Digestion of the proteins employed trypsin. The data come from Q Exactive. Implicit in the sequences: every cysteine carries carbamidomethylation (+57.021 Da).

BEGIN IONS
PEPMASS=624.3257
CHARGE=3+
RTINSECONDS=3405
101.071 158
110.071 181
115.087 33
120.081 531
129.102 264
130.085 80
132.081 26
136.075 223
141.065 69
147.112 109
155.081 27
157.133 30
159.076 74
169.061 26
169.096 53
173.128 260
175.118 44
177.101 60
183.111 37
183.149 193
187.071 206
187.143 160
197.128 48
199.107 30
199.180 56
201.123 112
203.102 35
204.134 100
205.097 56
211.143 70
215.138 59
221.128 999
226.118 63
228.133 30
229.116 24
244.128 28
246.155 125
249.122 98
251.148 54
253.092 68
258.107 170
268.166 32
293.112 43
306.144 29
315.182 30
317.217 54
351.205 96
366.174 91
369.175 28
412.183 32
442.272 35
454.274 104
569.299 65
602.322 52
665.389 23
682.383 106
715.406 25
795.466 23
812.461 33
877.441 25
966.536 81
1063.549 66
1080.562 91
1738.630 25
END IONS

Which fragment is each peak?
147.112 = y1, 204.134 = y2, 317.217 = y3, 454.274 = y4, 569.299 = y5, 682.383 = y6, 795.466 = y7, 966.536 = y9, 1080.562 = y10, 249.122 = b2, 306.144 = b3, 129.102 = y1-H2O, 130.085 = y1-NH3, 1063.549 = y10-NH3, 221.128 = a2, 159.076 = int(GE-CO), 169.061 = int(GE-H2O), 177.101 = int(FG-CO), 187.071 = int(GE), 187.143 = int(TI-CO), 197.128 = int(TI-H2O), 201.123 = int(ID-CO), 205.097 = int(FG), 215.138 = int(TI), 226.118 = int(AAT-H2O), 228.133 = int(IN), 229.116 = int(ID), 244.128 = int(AAT), 251.148 = int(HL), 253.092 = int(DH), 258.107 = int(GEA), 366.174 = int(IDH), 110.071 = imm H, 120.081 = imm F

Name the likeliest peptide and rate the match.
1. TFGEAATINGNIIDHLGK, 99%